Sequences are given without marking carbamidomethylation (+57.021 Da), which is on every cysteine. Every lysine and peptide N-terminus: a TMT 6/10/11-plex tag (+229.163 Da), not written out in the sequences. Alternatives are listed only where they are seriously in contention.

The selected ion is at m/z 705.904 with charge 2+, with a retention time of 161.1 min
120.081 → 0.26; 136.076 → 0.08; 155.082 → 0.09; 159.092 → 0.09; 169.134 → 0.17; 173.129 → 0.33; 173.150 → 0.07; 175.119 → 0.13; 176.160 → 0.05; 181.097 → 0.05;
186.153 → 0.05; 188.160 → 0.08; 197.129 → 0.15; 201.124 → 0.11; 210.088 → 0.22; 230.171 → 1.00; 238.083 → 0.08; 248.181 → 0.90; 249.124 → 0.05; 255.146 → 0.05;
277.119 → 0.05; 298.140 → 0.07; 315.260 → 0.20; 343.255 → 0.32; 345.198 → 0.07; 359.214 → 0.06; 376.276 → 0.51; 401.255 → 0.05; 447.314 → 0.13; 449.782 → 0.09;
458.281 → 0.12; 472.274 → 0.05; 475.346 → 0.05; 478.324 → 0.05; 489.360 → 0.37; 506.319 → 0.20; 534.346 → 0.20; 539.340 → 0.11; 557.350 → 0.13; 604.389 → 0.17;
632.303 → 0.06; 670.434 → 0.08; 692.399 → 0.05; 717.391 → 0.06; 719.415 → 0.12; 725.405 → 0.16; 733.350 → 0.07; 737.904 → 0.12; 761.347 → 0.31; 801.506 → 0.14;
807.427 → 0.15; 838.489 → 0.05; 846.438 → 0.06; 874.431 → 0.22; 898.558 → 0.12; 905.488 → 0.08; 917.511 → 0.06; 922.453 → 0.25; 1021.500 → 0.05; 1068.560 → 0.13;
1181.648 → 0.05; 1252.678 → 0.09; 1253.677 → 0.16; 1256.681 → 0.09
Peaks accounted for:
376.276  y1
489.360  y2
604.389  y3
719.415  y4
905.488  y5
1068.560  y6
343.255  b1
506.319  b2
692.399  b3
807.427  b4
922.453  b5
315.260  a1
478.324  a2
136.076  imm(Y)
159.092  imm(W)
230.171  intact tag
Leading candidate: LYWDDLK, 99%
Modified residues: only the fixed ones; Monoisotopic mass: 1409.7960 Da; Matched intensity: 39%; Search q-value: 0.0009; Species: Homo sapiens; Precursor neutral mass: 1409.793 Da; Order not shown by the fragments: none

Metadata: Sample source (organism): Homo sapiens. Sample details: material: lung tissue; clinical group: never-smoker lung adenocarcinoma without EGFR or ALK alteration; extract: tryptic peptides, high-pH reversed-phase fraction, global proteome; fraction: 12. Proteins were digested with trypsin. Measured on Q Exactive (HCD).